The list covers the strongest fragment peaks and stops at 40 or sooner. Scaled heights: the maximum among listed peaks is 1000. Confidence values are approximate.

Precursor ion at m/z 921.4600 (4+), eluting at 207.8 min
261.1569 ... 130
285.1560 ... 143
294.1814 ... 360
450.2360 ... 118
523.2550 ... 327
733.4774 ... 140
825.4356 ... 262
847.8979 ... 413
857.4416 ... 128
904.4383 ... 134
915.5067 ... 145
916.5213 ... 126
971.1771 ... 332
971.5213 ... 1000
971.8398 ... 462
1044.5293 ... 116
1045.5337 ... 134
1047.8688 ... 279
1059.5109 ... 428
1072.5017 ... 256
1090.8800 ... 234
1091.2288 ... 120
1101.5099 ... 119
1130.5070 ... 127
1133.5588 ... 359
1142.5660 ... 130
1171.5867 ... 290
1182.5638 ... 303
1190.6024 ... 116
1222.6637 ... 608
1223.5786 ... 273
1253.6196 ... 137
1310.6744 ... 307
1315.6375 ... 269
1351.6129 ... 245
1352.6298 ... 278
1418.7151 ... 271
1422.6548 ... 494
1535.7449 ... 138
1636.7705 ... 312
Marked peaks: 285.1560 -> b3; 294.1814 -> y2; 904.4383 -> y7-H2O; 971.1771 -> y24+++; 1044.5293 -> y17++; 1047.8688 -> y26+++; 1059.5109 -> y8; 1090.8800 -> y27+++; 1133.5588 -> y29+++; 1171.5867 -> y30+++; 1351.6129 -> y10; 1422.6548 -> y11; 1535.7449 -> y12; 1636.7705 -> y13
Proposed peptide: AVNGAEN[+0.9840]DPFVRPNLPQLLTLAEYHEQEEIFK
Confidence: outside chance, 25%
Lower-ranked matches: AVNGAENDPFVRPN[+0.9840]LPQLLTLAEYHEQEEIFK (outside chance, 20%); AVN[+0.9840]GAENDPFVRPNLPQLLTLAEYHEQEEIFK (outside chance, 20%); AVNGAENDPFVRPNLPQLLTLAEYHEQEEIFK isolated at M+1 (outside chance, 20%)
From protein: Serine/threonine-protein kinase tousled-like 1 (TLK1, Q9UKI8) | Protein positions: 373-404 | Organism: Homo sapiens

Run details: Origin (species): Homo sapiens. Sample conditions: strain: OVISE; material: cultured cells; genotype: ARID1A mutant with tet-inducible wild-type ARID1A; treatment: vehicle (DMSO); time: 96 h; medium: RPMI 1640 with 10% fetal calf serum. The peptides result from digestion with trypsin. Fragmented by HCD.